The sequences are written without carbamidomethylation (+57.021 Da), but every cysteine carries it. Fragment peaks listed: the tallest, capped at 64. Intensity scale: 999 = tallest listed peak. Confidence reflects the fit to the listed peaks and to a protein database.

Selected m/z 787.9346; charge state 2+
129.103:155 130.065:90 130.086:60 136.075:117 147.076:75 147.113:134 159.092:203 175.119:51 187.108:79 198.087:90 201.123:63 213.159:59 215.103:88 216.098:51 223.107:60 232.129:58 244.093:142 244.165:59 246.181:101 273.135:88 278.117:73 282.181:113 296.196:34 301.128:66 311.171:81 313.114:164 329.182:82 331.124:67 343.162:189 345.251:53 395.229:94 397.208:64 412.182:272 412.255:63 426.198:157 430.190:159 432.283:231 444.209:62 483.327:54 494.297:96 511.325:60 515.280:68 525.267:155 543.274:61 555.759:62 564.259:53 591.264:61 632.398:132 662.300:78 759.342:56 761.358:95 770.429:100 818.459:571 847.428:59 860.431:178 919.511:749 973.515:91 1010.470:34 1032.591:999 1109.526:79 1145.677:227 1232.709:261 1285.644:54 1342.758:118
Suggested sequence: VDQSILTGESISVVK
P(correct): 99%
Modifications: none
Formula: C68H119N17O25
Precursor error: -1.1 ppm
Precursor neutral mass: 1573.855 Da
Order not shown by the fragments: V1-D2, G8-E9, S10-I11
Assignments: 147.11 -> y1+, 246.18 -> y2+, 345.25 -> y3+, 432.28 -> y4+, 632.40 -> y6+, 818.46 -> y8+, 919.51 -> y9+, 1032.59 -> y10+, 1145.68 -> y11+, 1232.71 -> y12+, 215.10 -> b2+, 343.16 -> b3+, 430.19 -> b4+, 543.27 -> b5+, 129.10 -> y1-H2O+, 130.09 -> y1-NH3+, 1342.76 -> y13-H2O+, 412.18 -> b4-H2O+, 525.27 -> b5-H2O+, 187.11 -> a2+, 515.28 -> a5+, 198.09 -> int(QS-H2O), 201.12 -> int(SI), 216.10 -> int(QS), 244.09 -> int(DQ), 311.17 -> int(QSI-H2O), 313.11 -> int(DQS-H2O), 329.18 -> int(QSI), 331.12 -> int(DQS), 444.21 -> int(DQSI)

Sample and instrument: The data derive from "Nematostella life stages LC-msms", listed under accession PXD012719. organism=Nematostella vectensis. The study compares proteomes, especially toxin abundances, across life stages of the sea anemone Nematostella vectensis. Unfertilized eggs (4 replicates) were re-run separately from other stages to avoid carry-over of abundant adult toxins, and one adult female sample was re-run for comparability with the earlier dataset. The proteins had been digested by trypsin. Instrument for these spectra: Q Exactive. These are deconvoluted peaks, so an ion of higher charge, the precursor included, can appear at its 1+ m/z.